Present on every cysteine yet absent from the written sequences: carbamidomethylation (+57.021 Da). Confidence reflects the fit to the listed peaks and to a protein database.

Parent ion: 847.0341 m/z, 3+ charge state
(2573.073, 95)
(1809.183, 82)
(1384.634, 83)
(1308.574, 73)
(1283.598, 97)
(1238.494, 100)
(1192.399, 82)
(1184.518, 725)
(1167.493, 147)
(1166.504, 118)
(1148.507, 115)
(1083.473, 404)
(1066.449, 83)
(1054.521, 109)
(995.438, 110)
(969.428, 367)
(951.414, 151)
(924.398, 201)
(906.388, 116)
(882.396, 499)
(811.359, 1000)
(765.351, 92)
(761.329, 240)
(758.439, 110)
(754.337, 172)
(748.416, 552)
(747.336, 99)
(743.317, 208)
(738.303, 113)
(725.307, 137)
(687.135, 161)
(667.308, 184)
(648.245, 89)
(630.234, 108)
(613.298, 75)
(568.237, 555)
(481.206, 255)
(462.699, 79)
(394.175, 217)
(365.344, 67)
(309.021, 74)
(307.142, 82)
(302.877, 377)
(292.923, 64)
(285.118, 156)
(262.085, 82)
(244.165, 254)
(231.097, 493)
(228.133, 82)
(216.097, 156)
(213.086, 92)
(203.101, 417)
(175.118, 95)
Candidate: TETSDGGLYACTVTNSAGSVSSSCK (confidence 99%)
Modified residues: only the fixed ones; Molecular formula: C100H163N29O44S2; Monoisotopic mass: 2538.0850 Da; Explained intensity: 71%; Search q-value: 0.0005; From protein: Titin (Ttn, A2ASS6); Position in protein: 34703-34727; Taxon: Mus musculus; Measured neutral mass: 2538.080 Da; Order not shown by the fragments: T1-E2, T3-G7, C24-K25
Identified fragments: [(307.142, "y2 +CK"), (394.175, "y3 +S"), (481.206, "y4 +S"), (568.237, "y5 +S"), (667.308, "y6 +V"), (754.337, "y7 +S"), (811.359, "y8 +G"), (882.396, "y9 +A"), (969.428, "y10 +S"), (1083.473, "y11 +N"), (1184.518, "y12 +T"), (1283.598, "y13 +V"), (1384.634, "y14 +T"), (231.097, "b2 +TE"), (648.245, "b7"), (761.329, "b8 +L"), (924.398, "b9 +Y"), (995.438, "b10 +A"), (951.414, "y10-H2O"), (1066.449, "y11-NH3"), (1166.504, "y12-H2O"), (1167.493, "y12-NH3"), (213.086, "b2-H2O"), (630.234, "b7-H2O"), (743.317, "b8-H2O"), (906.388, "b9-H2O"), (1238.494, "b12-H2O"), (203.101, "a2"), (216.097, "int(TN)"), (228.133, "int(GGL)"), (262.085, "int(CT)")]

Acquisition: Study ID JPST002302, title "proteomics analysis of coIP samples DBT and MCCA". Source species: Mus musculus. Conditions of this sample: genotype: wild type; treatment: anti-DBT antibody pull-down. Proteins were subjected to digestion with trypsin. Run on Q Exactive, fragmented with HCD.